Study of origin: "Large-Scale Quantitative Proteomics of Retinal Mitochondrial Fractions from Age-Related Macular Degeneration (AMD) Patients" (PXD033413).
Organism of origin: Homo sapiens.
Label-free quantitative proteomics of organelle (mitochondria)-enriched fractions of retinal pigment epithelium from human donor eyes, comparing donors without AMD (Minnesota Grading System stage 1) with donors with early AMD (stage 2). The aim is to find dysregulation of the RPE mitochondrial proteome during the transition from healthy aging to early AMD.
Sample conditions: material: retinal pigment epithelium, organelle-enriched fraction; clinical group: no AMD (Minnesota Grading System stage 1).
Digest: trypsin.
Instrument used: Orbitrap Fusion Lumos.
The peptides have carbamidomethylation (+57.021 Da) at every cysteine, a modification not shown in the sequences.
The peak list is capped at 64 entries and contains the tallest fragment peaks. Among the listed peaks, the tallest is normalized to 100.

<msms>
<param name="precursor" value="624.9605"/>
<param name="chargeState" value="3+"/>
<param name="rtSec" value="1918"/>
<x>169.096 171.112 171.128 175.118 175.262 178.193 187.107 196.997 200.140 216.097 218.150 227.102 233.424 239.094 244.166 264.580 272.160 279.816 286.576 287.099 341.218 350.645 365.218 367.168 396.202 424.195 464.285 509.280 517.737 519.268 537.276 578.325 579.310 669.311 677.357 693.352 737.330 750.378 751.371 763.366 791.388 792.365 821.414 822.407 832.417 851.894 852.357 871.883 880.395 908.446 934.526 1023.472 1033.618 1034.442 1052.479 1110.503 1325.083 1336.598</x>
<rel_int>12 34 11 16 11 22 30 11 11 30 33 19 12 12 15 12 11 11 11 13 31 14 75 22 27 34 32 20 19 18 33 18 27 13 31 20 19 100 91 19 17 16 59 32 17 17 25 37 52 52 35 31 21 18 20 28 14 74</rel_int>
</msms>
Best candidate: LGTQHPESN(+0.98)SAGNDVFAK (0.99)
Formula: C79H121N23O30
Theoretical neutral mass: 1871.8650 Da
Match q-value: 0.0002
Measured neutral mass: 1871.860 Da
Annotated peaks: 218.15 is y(2), 365.22 is y(3), 464.29 is y(4), 579.31 is y(5), 693.35 is y(6), 750.38 is y(7), 821.41 is y(8), 908.45 is y(9), 1023.47 is y(10), 1110.50 is y(11), 1336.60 is y(13), 737.33 is y(14)^2, 851.89 is y(16)^2, 880.40 is y(17)^2, 171.11 is b(2), 272.16 is b(3), 537.28 is b(5), 763.37 is b(7), 200.14 is y(2)-H2O, 792.37 is y(15)-H2O^2, 871.88 is y(17)-NH3^2, 519.27 is b(5)-H2O, 1034.44 is b(10)-H2O, 244.17 is a(3), 509.28 is a(5), 216.10 is SAG internal, 227.10 is PE internal, 287.10 is GND internal, 424.20 is GTQH internal